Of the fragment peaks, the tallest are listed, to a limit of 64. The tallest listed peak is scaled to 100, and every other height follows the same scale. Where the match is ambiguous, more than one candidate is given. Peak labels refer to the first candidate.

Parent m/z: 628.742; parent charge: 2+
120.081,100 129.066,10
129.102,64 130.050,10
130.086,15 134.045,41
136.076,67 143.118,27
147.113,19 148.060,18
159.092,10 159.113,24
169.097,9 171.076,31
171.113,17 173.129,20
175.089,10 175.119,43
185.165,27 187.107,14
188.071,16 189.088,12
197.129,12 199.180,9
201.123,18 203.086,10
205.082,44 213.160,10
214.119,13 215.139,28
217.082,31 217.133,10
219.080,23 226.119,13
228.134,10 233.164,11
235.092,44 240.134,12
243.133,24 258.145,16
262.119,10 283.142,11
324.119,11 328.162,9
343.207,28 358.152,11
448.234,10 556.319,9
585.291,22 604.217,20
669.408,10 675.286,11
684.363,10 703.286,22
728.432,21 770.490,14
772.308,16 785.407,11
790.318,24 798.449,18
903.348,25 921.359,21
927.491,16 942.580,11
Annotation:
- y1, 134.05
- y2, 205.08
- b5, 604.22
- b6, 703.29
- b7, 790.32
- b8, 921.36
- b7-H2O, 772.31
- b8-H2O, 903.35
- a2, 219.08
- a6, 675.29
- int GYH, 358.15
- imm Y, 136.08
Match: DMGYHVSMMAD (near certain, 98%)
Theoretical neutral mass: 1255.4672 Da
Backbone bonds with an ion: 6 of 10
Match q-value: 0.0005
Source protein: V-type proton ATPase catalytic subunit A (Atp6v1a, P50516)
Location: 339-349
Species: Mus musculus

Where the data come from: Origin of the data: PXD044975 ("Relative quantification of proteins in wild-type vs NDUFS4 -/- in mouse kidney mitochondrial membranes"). The material is from Mus musculus. The study examines how loss of complex I subunit NDUFS4, in a mouse model of Leigh syndrome, affects complex I structure, assembly and function. This dataset gives label-free relative quantification of proteins in kidney mitochondrial membranes from wild-type and ndufs4 knockout littermates, with repeated injections of one sample per genotype. Recorded for this sample: material: kidney mitochondrial membranes; genotype: wild type; health: healthy; time: age 4-5 weeks. The protein sample was treated with trypsin for digestion. Fragmentation was carried out by HCD, with Q Exactive HF as the instrument.